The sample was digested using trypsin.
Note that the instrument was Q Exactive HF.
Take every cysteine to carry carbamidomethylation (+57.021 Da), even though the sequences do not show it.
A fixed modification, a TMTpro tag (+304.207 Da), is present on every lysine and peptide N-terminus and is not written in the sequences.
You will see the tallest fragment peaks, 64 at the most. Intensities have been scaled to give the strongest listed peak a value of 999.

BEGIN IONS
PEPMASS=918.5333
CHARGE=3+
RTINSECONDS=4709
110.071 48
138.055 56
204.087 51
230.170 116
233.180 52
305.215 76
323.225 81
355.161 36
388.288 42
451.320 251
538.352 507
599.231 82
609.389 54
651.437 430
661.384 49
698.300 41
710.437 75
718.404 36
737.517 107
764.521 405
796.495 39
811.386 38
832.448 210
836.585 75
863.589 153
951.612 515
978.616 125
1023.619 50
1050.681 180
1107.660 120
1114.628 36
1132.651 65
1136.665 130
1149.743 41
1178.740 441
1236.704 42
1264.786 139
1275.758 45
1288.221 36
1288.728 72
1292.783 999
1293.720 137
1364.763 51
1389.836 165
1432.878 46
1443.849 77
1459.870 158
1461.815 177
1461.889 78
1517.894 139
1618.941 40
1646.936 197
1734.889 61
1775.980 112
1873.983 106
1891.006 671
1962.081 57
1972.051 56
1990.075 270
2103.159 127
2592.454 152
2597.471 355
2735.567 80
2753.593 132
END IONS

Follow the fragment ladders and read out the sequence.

The precursor appears at m/z 918.5333 with charge 3+; its neutral mass is 2752.578 Da.

y ions, from the C-terminus, starting at water plus a proton (19.018):
y1 451.320: +432.302 = K(+304.21)
y2 538.352: +87.032 = S
y3 651.437: +113.085 = L/I
y4 764.521: +113.084 = L/I
y5 863.589: +99.068 = V
y6 978.616: +115.027 = D
y7 1107.660: +129.044 = E
y8 1236.704: +129.044 = E
y9 1293.720: +57.016 = G
y10 1364.763: +71.043 = A
y11 1461.815: +97.052 = P
The whole peptide (MH+) lies 1291.77 above the last y ion, matching a stretch that the mass alone does not identify

b series | from N-terminus | start H+ (1.007):
b1 737.517: +736.510 = K(+304.21) with the terminal +304.21
b2 836.585: +99.068 = V
b3 951.612: +115.027 = D
b4 1050.681: +99.069 = V
b5 1178.740: +128.059 = Q
b6 1292.783: +114.043 = N
b7 1389.836: +97.053 = P
b? 1517.894: +128.058 = a mass that would fit Q, or A + G
b? 1646.936: +129.042 = E
b? 1775.980: +129.044 = E
b? 1891.006: +115.026 = D
b? 1990.075: +99.069 = V
b? 2103.159: +113.084 = L/I
Subtract the last b ion from the whole peptide (MH+, less water): 632.42 = a stretch that the mass alone does not identify

For the matched peptide, KVDVQNPAGEEDVLLSK, the calculated mass is 2752.579 Da. Caveat: nothing in these steps tells L from I.

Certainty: 0.99
What each peak is: 305.215 intact tag; 355.161 int PAGE; 451.320 y1; 538.352 y2; 599.231 int PAGEED; 651.437 y3; 737.517 b1; 764.521 y4; 836.585 b2; 863.589 y5; 951.612 b3; 978.616 y6; 1050.681 b4; 1107.660 y7; 1178.740 b5; 1236.704 y8; 1264.786 a6; 1275.758 b6-NH3; 1292.783 b6; 1293.720 y9; 1364.763 y10; 1389.836 b7; 1443.849 b8-NH3; 1461.815 y11; 1517.894 b9; 1618.941 a10; 1646.936 b10; 1775.980 b11; 1873.983 b12-NH3; 1891.006 b12; 1962.081 a13; 1972.051 b13-H2O; 1990.075 b13; 2103.159 b14; 2753.593 p